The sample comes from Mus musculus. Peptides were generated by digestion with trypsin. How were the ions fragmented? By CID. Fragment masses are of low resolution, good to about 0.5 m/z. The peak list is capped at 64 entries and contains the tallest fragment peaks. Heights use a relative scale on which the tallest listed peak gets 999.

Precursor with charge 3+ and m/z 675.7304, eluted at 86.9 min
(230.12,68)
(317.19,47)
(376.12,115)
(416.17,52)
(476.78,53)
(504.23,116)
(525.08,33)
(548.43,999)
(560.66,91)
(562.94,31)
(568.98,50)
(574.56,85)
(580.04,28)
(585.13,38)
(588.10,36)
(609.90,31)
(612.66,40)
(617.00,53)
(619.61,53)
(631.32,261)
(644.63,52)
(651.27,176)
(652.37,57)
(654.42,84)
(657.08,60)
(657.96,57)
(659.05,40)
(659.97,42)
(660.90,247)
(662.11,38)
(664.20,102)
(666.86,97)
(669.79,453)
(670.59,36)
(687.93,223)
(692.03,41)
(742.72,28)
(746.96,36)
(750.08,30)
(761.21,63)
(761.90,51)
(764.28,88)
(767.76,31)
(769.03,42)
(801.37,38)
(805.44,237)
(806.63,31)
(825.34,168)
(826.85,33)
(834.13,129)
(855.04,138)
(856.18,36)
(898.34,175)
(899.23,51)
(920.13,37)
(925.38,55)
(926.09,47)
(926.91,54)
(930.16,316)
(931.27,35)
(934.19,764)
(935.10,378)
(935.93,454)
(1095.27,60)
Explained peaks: none
Top candidate: no confident match
Neutral mass: 2024.169 Da